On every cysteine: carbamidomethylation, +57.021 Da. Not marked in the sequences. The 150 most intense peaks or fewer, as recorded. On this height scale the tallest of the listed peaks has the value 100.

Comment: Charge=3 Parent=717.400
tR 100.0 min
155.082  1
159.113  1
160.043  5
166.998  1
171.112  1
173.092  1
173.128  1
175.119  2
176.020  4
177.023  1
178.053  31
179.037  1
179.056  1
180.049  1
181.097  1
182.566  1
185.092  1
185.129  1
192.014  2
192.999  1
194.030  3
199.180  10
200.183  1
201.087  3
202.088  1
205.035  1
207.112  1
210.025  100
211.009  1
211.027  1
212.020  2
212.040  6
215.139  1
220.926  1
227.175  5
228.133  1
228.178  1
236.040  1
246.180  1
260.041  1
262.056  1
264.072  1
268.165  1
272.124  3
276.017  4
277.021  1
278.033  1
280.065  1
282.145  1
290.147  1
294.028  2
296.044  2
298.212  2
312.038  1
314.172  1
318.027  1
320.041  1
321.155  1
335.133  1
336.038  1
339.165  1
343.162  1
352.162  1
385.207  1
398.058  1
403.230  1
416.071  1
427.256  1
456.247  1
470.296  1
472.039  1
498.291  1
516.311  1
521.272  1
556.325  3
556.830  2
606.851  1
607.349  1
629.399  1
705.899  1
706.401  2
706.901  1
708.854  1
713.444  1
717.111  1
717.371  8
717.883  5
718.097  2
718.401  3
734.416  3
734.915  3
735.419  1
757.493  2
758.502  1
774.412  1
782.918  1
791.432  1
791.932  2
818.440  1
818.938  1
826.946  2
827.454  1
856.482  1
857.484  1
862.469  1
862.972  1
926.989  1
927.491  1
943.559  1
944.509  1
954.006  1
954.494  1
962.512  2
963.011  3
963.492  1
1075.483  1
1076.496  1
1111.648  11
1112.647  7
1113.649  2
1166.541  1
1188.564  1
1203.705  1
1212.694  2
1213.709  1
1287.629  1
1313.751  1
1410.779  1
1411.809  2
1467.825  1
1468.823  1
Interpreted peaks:
y1+ +R: 175.119
y2+ +D: 290.147
y3+ +I: 403.230
y4+ +L: 516.311
y5+ +I: 629.399
y6+ +K: 757.493
y8+ +AD: 943.559
y10+ +PA: 1111.648
y10++: 556.325
y11+ +T: 1212.694
y11++: 606.851
y12+ +T: 1313.751
y13+ +P: 1410.779
y13++: 705.899
y14+ +G: 1467.825
y14++: 734.416
y15++ +N: 791.432
y16++ +A: 826.946
y17++ +A: 862.469
y18++ +E: 926.989
y19++ +A: 962.512
b2+ +II: 227.175
b3+ +A: 298.212
b4+ +E: 427.256
b5+ +A: 498.291
y15-NH3++: 782.918
y16-NH3++: 818.440
y19-NH3++: 954.006
a2+: 199.180
a5+: 470.296
int. AEA: 272.124
int. IAE: 314.172
int. AEAA: 343.162
int. IAEA: 385.207
a2+ 13C: 200.183
b2+ 13C: 228.178
y10++ 13C: 556.830
y11++ 13C: 607.349
y13++ 13C: 706.401
y13++ 13C2: 706.901
y14++ 13C: 734.915
y14++ 13C2: 735.419
y6+ 13C: 758.502
y15++ 13C: 791.932
y16-NH3++ 13C: 818.938
y16++ 13C: 827.454
y17++ 13C: 862.972
y18++ 13C: 927.491
y19++ 13C: 963.011
y10+ 13C: 1112.647
y10+ 13C2: 1113.649
y14+ 13C: 1468.823
Candidate: IIAEAANGPTTPAADKILIDR (prob. 99%)
Formula: C94H160N26O31
Theoretical neutral mass: 2149.1743 Da
Intensity explained: 30%
Bond coverage: 17 of 20
Protein: Glutamate dehydrogenase, mitochondrial (Gdh, P54385)
Organism: Drosophila melanogaster
Observed mass: 2149.178 Da
Stretches of unproven order: P12-A13, A14-D15

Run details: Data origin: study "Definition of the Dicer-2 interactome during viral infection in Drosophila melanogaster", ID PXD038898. Species sampled: Drosophila melanogaster. Experimental condition: material: whole adult flies; extract: anti-GFP immunoprecipitate. The digest was prepared with trypsin. What were the spectra measured on? Q Exactive.